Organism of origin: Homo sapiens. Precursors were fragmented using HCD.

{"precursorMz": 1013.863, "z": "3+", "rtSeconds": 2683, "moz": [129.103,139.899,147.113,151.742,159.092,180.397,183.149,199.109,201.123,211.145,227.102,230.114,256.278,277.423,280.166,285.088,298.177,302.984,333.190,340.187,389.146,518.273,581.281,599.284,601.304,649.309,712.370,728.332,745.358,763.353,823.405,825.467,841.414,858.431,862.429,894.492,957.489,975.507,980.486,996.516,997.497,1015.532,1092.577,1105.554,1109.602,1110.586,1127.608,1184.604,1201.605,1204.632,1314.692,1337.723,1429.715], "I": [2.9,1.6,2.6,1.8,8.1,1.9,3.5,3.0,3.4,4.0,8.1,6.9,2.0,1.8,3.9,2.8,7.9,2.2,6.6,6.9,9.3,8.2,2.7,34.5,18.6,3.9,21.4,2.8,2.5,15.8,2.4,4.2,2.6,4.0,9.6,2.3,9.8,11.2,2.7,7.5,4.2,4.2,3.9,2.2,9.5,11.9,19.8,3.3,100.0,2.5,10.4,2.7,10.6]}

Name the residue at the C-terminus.
Lysine, i.e. K.

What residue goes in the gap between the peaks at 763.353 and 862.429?
The step is 99.076; valine (V) has residue mass 99.068 and matches it.

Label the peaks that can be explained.
147.11  y1 +K
333.19  y2 +W
518.27  y4 +GQ
649.31  y5 +M
763.35  y6 +N
862.43  y7 +V
975.51  y8 +L
1201.61  y10 +PE
601.30  y10²⁺
1314.69  y11 +I
1429.72  y12 +D
201.12  b2 +SL
745.36  b7
858.43  b8 +L
1127.61  b11 +GVL
1337.72  b13 +PL
129.10  y1-H2O
599.28  b6-H2O
728.33  b7-NH3
841.41  b8-NH3
996.52  b10-H2O
997.50  b10-NH3
1109.60  b11-H2O
1110.59  b11-NH3
183.15  internal LP-CO
199.11  internal PE-CO
211.15  internal LP
227.10  internal PE
280.17  internal PLS-H2O
298.18  internal PLS
340.19  internal IPE
389.15  internal SWD
712.37  internal PLSWDI
159.09  imm. W

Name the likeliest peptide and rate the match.
#1 SLSSQNQLGVLPLSWDIPELVNMGQWK - secure

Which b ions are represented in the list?
b2, b7, b8, b11 and b13.

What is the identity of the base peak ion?
mz=1201.605; ion=y10; description=the last 10 residues (PELVNMGQWK), charge 1+